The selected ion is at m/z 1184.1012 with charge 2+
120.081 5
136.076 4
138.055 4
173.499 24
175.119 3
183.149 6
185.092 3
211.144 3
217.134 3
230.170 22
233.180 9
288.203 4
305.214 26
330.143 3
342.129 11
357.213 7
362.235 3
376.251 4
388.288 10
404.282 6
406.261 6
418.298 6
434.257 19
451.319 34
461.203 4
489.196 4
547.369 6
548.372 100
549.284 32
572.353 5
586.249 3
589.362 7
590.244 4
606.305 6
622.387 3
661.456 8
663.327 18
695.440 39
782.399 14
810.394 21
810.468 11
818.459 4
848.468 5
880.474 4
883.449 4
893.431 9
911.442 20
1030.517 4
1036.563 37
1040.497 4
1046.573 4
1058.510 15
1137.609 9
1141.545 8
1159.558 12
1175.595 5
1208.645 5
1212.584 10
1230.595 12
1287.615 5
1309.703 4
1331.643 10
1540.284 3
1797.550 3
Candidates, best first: {"[TMTpro]-EDGGFTFTATPEDFPK[TMTpro]": "very high, 99%"}
Chemical formula: C96[13C]14H161N19[15N]4O34
Calculated monoisotopic mass: 2366.1927 Da
Error: -2.1 ppm
Intensity explained: 73%
Cleavages seen: 14 of 15
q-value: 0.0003
Observed mass: 2366.188 Da
Ion assignments: y2 at 548.37, y3 at 695.44, y6 at 1036.56, y1 at 451.32, b2 at 549.28, intact tag at 305.21, b5 at 810.39, b6 at 911.44, b1 at 434.26, b4 at 663.33, b7 at 1058.51, a5 at 782.40, b9 at 1230.60, b8 at 1159.56, y4 at 810.47, int PED at 342.13, b10 at 1331.64, b9-H2O at 1212.58, y7 at 1137.61, b6-H2O at 893.43, b8-H2O at 1141.55, a1 at 406.26, b3 at 606.31, Imm-F at 120.08, y8 at 1208.65, precursor-NH3 2+ at 1175.60, y9 at 1309.70, b7-H2O at 1040.50, a7 at 1030.52, a6 at 883.45, int PEDF at 489.20, int PEDFP at 586.25

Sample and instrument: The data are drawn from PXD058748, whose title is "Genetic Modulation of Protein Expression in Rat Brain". The origin of the sample is Rattus norvegicus. The sample: material: whole brain. For digestion, trypsin was used. The peptide ions were fragmented by HCD; the mass spectrometer was Orbitrap Fusion.